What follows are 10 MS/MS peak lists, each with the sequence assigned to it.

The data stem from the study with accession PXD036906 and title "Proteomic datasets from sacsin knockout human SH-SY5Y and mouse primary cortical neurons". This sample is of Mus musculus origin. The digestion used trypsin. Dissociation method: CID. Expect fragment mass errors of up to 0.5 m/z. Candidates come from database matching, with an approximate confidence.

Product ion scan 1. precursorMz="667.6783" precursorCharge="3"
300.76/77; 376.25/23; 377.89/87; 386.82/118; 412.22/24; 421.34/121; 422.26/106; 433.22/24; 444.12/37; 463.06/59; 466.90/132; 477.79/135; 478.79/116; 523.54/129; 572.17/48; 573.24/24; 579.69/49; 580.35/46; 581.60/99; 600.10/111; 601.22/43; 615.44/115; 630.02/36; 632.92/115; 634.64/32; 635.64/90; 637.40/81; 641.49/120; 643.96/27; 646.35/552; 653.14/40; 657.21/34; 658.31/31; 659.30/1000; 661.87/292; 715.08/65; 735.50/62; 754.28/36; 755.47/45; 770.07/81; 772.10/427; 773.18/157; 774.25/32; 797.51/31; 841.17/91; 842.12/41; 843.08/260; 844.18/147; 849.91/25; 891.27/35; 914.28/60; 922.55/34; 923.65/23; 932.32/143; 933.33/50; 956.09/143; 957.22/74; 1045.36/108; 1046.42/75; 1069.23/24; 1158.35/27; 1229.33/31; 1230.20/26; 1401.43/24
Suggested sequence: (+229.16)-TLQSIC(+57.02)ILAGDHC(+57.02)QR
Probability correct: 0.99
Alternatives: none in contention
Matched intensity: 61% | Cleavages seen: 12 of 14 | Protein match: B-TFIID TATA-box binding protein associated factor 1 (Btaf1, E9QAE3) | Location: 1297-1311 | Organism: Mus musculus | Neutral mass: 2000.013 Da | Order not fixed by the main ion series: T1-L2, Q14-R15
Ion assignments: 463.06 -> y3 +C(+57.02)QR; 600.10 -> y4 +H; 772.10 -> y6 +GD; 843.08 -> y7 +A; 956.09 -> y8 +L; 1069.23 -> y9 +I; 1229.33 -> y10 +C(+57.02); 444.12 -> b2 +(+229.16)-TL; 572.17 -> b3 +Q; 659.30 -> b4 +S; 932.32 -> b6 +IC(+57.02); 1045.36 -> b7 +I; 523.54 -> b7^2; 1158.35 -> b8 +L; 579.69 -> b8^2; 643.96 -> b10^2 +AG; 1401.43 -> b11 +D; 849.91 -> b13^2 +HC(+57.02); 634.64 -> b10-H2O^2; 386.82 -> b5^2 or y6^2; 615.44 -> b9^2 or y10^2; 770.07 -> b12^2 or y13-H2O^2; 841.17 -> b13-NH3^2 or b13-H2O^2; 661.87 -> precursor-H2O^3; 573.24 -> b3 13C; 601.22 -> y4 13C; 773.18 -> y6 13C; 844.18 -> y7 13C; 933.33 -> b6 13C; 957.22 -> y8 13C; 1046.42 -> b7 13C; 1230.20 -> y10 13C

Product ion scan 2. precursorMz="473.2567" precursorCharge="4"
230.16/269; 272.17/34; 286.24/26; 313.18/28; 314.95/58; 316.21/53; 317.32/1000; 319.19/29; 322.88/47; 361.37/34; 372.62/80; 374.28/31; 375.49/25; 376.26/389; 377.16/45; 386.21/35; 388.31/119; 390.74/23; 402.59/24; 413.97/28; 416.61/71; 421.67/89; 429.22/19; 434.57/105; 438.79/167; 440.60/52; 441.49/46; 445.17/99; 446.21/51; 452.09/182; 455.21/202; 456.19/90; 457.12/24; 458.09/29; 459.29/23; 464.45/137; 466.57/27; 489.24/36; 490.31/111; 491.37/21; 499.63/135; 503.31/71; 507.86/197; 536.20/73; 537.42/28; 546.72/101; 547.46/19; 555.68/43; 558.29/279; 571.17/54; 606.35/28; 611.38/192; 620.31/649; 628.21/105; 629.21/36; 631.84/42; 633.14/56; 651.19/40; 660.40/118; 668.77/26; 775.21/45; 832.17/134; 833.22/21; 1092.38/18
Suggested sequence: (+229.16)-MPLGFTFSFPC(+57.02)K(+229.16)
Probability correct: 0.99
Alternatives: none in contention
Matched intensity: 54% | Cleavages seen: 9 of 11 | Protein match: Hexokinase-1 (Hk1, P17710) | Location: 652-663 | Organism: Mus musculus | Neutral mass: 1888.998 Da | Order not fixed by the main ion series: M1-P2, F7-S8
Ion assignments: 376.26 -> y1 +K(+229.16); 536.20 -> y2 +C(+57.02); 633.14 -> y3 +P; 317.32 -> y3^2; 507.86 -> y6^2 +FSF; 558.29 -> y7^2 +T; 631.84 -> y8^2 +F; 660.40 -> y9^2 +G; 458.09 -> b2 +(+229.16)-MP; 571.17 -> b3 +L; 628.21 -> b4 +G; 775.21 -> b5 +F; 388.31 -> b5^2; 438.79 -> b6^2 +T; 555.68 -> b8^2 +FS; 546.72 -> b8-H2O^2; 620.31 -> b9-H2O^2; 377.16 -> y1 13C

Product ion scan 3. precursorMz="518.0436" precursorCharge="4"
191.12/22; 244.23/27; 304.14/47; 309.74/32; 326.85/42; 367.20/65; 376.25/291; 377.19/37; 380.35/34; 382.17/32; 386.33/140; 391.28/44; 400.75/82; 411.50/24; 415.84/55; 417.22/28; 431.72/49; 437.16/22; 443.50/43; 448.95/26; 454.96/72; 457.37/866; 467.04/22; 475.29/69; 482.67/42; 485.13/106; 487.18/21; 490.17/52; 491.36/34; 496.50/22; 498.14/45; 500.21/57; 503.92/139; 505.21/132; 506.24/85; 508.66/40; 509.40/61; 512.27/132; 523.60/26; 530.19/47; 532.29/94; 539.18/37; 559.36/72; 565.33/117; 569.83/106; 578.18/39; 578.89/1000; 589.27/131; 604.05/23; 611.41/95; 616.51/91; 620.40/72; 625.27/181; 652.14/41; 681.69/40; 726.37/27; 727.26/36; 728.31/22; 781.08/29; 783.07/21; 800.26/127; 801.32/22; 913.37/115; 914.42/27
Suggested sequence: (+229.16)-TSPVEGLPGTAPDLEK(+229.16)
Probability correct: 0.99
Alternatives: none in contention
Matched intensity: 51% | Cleavages seen: 5 of 15 | Protein match: Plasma membrane calcium-transporting ATPase 2 (Atp2b2, Q9R0K7) | Location: 62-77 | Organism: Mus musculus | Neutral mass: 2068.145 Da | Order not fixed by the main ion series: T1-G6, G9-L14
Ion assignments: 376.25 -> y1 +K(+229.16); 505.21 -> y2 +E; 530.19 -> y8^2; 578.89 -> y9^2 +P; 800.26 -> b6; 400.75 -> b6^2; 913.37 -> b7 +L; 457.37 -> b7^2; 569.83 -> y9-H2O^2; 611.41 -> b11-H2O^2; 377.19 -> y1 13C; 801.32 -> b6 13C; 914.42 -> b7 13C

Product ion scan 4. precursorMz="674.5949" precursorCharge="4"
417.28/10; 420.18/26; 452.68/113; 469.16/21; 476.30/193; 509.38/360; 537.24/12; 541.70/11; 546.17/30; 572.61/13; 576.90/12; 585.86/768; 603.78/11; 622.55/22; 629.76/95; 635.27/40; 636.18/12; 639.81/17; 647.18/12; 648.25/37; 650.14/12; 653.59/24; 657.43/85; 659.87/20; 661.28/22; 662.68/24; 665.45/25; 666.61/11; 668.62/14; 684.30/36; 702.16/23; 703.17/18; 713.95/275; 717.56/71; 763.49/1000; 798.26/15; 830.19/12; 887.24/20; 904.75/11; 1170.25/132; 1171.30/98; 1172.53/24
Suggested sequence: (+229.16)-RGNAGDC(+57.02)LANPAVPWGQGVEIER
Probability correct: 0.90
Alternatives: none in contention
Matched intensity: 66% | Cleavages seen: 6 of 22 | Protein match: Glutamate receptor 2 (Gria2, P23819) | Location: 324-346 | Organism: Mus musculus | Neutral mass: 2694.350 Da | Order not fixed by the main ion series: R1-N10, P11-A12, P14-W15, G16-Q17, G18-V19, E20-R23
Ion assignments: 546.17 -> y4; 702.16 -> y6 +GV; 887.24 -> y8 +GQ; 1170.25 -> y10 +PW; 585.86 -> y10^2; 635.27 -> y11^2 +V; 629.76 -> b10^2; 713.95 -> b12^2 +PA; 763.49 -> b13^2 +V; 684.30 -> y6-H2O; 1171.30 -> y10 13C

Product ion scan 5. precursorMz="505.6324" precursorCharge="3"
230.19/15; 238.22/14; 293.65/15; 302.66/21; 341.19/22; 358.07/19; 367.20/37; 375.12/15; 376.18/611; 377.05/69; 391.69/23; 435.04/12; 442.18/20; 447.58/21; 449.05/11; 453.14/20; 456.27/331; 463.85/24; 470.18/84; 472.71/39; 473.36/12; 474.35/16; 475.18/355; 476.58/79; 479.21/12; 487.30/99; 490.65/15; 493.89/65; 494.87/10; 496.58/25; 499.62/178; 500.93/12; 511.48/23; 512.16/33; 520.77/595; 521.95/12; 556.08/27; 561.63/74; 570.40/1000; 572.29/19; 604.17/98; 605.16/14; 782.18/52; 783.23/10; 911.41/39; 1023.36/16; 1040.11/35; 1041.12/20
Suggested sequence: (+229.16)-IDLPNEEVK(+229.16)
Probability correct: 0.99
Alternatives: none in contention
Matched intensity: 79% | Cleavages seen: 5 of 8 | Protein match: Synaptojanin-1 (Synj1, Q8CHC4) | Location: 735-743 | Organism: Mus musculus | Neutral mass: 1513.875 Da | Order not fixed by the main ion series: I1-L3, P4-N5
Ion assignments: 376.18 -> y1 +K(+229.16); 475.18 -> y2 +V; 604.17 -> y3 +E; 302.66 -> y3^2; 367.20 -> y4^2 +E; 472.71 -> y6^2 +PN; 782.18 -> b5; 391.69 -> b5^2; 911.41 -> b6 +E; 456.27 -> b6^2; 520.77 -> b7^2 +E; 570.40 -> b8^2 +V; 499.62 -> precursor-H2O^3; 377.05 -> y1 13C; 605.16 -> y3 13C; 783.23 -> b5 13C

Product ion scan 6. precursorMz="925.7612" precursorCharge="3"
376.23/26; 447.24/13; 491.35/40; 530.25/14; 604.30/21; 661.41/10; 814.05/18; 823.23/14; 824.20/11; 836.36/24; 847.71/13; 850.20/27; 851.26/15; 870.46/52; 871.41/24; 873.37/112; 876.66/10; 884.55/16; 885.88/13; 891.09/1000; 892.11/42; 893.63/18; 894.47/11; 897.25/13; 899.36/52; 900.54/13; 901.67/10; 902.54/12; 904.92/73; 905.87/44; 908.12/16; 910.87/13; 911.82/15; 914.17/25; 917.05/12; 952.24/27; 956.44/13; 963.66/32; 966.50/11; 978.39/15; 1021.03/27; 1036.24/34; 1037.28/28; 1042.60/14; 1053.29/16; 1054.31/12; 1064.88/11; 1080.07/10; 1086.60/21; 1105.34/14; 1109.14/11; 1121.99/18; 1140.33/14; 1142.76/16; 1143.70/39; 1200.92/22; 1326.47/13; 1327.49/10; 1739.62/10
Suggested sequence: (+229.16)-ADDEYETSGEGQDIWDMLDK(+229.16)
Probability correct: 0.90
Alternatives: none in contention
Matched intensity: 14% | Cleavages seen: 7 of 19 | Protein match: Tyrosyl-DNA phosphodiesterase 1 (Tdp1, Q8BJ37) | Location: 142-161 | Organism: Mus musculus | Neutral mass: 2774.262 Da | Order not fixed by the main ion series: A1-E6, T7-I14
Ion assignments: 376.23 -> y1 +K(+229.16); 491.35 -> y2 +D; 604.30 -> y3 +L; 850.20 -> y5 +DM; 952.24 -> b6; 870.46 -> b14^2; 963.66 -> b15^2 +W; 1021.03 -> b16^2 +D; 1086.60 -> b17^2 +M; 1200.92 -> b19^2 +LD; 851.26 -> y5 13C

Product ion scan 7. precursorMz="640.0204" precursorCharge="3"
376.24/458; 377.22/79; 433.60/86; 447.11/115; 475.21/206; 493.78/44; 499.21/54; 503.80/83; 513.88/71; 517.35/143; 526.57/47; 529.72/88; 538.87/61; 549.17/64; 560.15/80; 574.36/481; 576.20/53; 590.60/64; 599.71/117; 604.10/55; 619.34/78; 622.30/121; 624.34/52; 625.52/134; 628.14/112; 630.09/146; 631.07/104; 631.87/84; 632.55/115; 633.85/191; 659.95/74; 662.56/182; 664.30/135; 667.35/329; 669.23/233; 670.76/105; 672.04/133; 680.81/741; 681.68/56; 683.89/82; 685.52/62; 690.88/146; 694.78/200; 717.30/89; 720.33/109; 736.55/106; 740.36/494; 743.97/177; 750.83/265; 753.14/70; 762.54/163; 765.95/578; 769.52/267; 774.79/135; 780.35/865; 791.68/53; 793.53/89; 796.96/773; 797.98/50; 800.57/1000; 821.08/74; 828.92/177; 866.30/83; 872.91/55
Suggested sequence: (+229.16)-LLPSLIC(+57.02)ATC(+57.02)INASR
Probability correct: 0.90
Alternatives: none in contention
Matched intensity: 6% | Cleavages seen: 5 of 14 | Protein match: Ral GTPase-activating protein subunit alpha-2 (Ralgapa2, A3KGS3) | Location: 1805-1819 | Organism: Mus musculus | Neutral mass: 1917.039 Da | Order not fixed by the main ion series: L1-C7, A8-T9, C10-I11, S14-R15
Ion assignments: 720.33 -> y6; 513.88 -> b7^2; 736.55 -> b11^2; 793.53 -> b12^2 +N; 828.92 -> b13^2 +A; 447.11 -> y4 or y8^2

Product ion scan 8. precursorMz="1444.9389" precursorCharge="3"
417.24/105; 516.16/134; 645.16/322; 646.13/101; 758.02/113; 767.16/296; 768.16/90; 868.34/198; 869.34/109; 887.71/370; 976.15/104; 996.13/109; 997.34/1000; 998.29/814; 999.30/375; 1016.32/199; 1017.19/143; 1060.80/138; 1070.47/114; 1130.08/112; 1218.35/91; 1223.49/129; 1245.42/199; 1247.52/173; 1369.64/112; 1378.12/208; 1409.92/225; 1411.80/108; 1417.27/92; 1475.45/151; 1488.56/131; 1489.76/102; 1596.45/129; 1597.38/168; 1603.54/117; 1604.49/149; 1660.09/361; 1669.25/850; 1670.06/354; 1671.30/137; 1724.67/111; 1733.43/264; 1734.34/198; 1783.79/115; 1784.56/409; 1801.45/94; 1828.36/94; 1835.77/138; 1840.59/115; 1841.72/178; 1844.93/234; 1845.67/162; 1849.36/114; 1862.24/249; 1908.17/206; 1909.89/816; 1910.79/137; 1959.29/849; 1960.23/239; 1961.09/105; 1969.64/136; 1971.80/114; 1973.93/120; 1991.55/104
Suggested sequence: (+229.16)-YQFVTEPEDEEDEEDEEEEEDDEDLEELEVLER
Probability correct: 0.99
Alternatives: none in contention
Matched intensity: 31% | Cleavages seen: 15 of 32 | Protein match: Reticulon-4 (Rtn4, Q99P72) | Location: 26-58 | Organism: Mus musculus | Neutral mass: 4331.795 Da | Order not fixed by the main ion series: Y1-V4, P7-E8, D9-E11, D12-E13, D15-E16, D22-L25, E26-L28, L31-R33
Ion assignments: 417.24 -> y3 +LER; 516.16 -> y4 +V; 645.16 -> y5 +E; 1016.32 -> y8 +EEL; 1488.56 -> y12; 1603.54 -> y13 +D; 996.13 -> y16^2 +EEE; 1060.80 -> y17^2 +E; 1733.43 -> y28^2; 1783.79 -> y29^2 +T; 767.16 -> b4; 868.34 -> b5 +T; 997.34 -> b6 +E; 1223.49 -> b8 +PE; 1596.45 -> b11 +DEE; 1840.59 -> b13 +DE; 1969.64 -> b14 +E; 1844.93 -> b28^2; 1835.77 -> b28-H2O^2; 646.13 -> y5 13C; 768.16 -> b4 13C; 869.34 -> b5 13C; 1017.19 -> y8 13C

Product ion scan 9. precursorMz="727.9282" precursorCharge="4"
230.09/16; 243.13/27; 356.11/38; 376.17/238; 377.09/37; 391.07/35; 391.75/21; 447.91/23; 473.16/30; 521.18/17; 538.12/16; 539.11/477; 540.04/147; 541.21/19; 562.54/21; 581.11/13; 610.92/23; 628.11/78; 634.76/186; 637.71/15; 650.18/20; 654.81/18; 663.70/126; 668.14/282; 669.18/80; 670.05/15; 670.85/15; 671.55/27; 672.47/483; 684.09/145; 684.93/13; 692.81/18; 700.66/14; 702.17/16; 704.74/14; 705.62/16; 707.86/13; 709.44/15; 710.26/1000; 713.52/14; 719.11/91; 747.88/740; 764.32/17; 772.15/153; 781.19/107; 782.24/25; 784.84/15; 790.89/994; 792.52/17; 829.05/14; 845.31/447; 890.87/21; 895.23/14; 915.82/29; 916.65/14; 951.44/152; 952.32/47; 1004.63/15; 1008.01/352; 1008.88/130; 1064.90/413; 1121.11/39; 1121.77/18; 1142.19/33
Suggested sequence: (+229.16)-QLEILQQQLLHEQALLLEYK(+229.16)
Probability correct: 0.90
Alternatives: none in contention
Matched intensity: 33% | Cleavages seen: 8 of 19 | Protein match: non-specific serine/threonine protein kinase (Tnik, B2RY17) | Location: 457-476 | Organism: Mus musculus | Neutral mass: 2907.684 Da | Order not fixed by the main ion series: Q1-L10, H11-Q13
Ion assignments: 376.17 -> y1 +K(+229.16); 539.11 -> y2 +Y; 668.14 -> y3 +E; 781.19 -> y4 +L; 391.07 -> y4^2; 447.91 -> y5^2 +L; 719.11 -> b10^2; 915.82 -> b13^2 +HEQ; 951.44 -> b14^2 +A; 1008.01 -> b15^2 +L; 1064.90 -> b16^2 +L; 1121.11 -> b17^2 +L; 377.09 -> y1 13C; 540.04 -> y2 13C; 669.18 -> y3 13C; 782.24 -> y4 13C

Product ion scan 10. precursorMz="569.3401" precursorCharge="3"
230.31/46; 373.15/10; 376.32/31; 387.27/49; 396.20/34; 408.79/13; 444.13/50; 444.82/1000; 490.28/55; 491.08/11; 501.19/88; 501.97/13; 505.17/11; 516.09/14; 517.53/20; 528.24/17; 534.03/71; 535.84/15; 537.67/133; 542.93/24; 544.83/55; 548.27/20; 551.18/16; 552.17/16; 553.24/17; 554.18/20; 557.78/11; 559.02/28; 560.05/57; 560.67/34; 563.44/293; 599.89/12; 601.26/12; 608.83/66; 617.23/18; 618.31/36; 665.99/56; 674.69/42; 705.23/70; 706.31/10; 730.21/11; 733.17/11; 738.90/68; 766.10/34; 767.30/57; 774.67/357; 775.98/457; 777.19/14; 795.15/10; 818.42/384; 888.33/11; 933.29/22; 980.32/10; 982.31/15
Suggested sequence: (+229.16)-GK(+229.16)EDISQNK(+229.16)
Probability correct: 0.99
Alternatives: none in contention
Matched intensity: 54% | Cleavages seen: 6 of 8 | Protein match: Oxysterol-binding protein-related protein 8 (Osbpl8, B9EJ86) | Location: 77-85 | Organism: Mus musculus | Neutral mass: 1704.998 Da | Order not fixed by the main ion series: G1-E3
Ion assignments: 376.32 -> y1 +K(+229.16); 490.28 -> y2 +N; 618.31 -> y3 +Q; 705.23 -> y4 +S; 818.42 -> y5 +I; 387.27 -> b3^2 +(+229.16)-GK(+229.16)E; 444.82 -> b4^2 +D; 501.19 -> b5^2 +I; 544.83 -> b6^2 +S; 608.83 -> b7^2 +Q; 665.99 -> b8^2 +N; 563.44 -> precursor-H2O^3; 491.08 -> y2 13C; 706.31 -> y4 13C